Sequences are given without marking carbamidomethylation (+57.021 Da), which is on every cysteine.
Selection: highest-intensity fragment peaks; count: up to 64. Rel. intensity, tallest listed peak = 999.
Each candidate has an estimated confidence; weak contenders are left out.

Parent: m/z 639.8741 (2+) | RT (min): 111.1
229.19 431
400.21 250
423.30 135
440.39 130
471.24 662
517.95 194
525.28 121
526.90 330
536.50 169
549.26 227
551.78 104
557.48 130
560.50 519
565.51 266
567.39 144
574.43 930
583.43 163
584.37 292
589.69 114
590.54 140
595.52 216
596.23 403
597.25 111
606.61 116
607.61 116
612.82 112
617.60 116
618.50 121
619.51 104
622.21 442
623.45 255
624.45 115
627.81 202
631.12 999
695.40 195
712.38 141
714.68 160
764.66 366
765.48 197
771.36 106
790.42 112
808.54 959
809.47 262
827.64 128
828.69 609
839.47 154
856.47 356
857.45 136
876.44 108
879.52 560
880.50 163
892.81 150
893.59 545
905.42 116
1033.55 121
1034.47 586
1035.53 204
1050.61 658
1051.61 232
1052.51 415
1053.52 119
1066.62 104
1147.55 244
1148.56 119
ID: VLPLGSGAIAGNPL, very strong, 99%
Molecular formula: C58H99N15O17
Calculated monoisotopic mass: 1277.7343 Da
Error: -0.5 ppm
Share of listed intensity explained: 44%
Cleavages seen: 8 of 13
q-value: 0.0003
Taxon: Homo sapiens
Precursor neutral mass: 1277.734 Da
Residues whose order the peaks leave open: V1-L2, P3-L4, G5-S6, G7-A8, G11-N12
Fragment matches:
mz,ion
229.19,y2
400.21,y4
471.24,y5
584.37,y6
712.38,y8
856.47,y10
1066.62,y12
423.30,b4
567.39,b6
695.40,b8
808.54,b9
879.52,b10
1050.61,b12
1147.55,b13
839.47,y10-17
549.26,b6-18
790.42,b9-18
1033.55,b12-17
631.12,prec-18^2+
809.47,b9 isotope
857.45,y10 isotope
880.50,b10 isotope
1051.61,b12 isotope
1148.56,b13 isotope

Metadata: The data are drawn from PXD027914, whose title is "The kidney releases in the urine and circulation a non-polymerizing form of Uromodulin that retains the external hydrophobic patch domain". This one is from Homo sapiens. The proteins underwent chymotrypsin digestion. Note that fragmentation was by CID. Fragment m/z values are accurate only to about 0.5.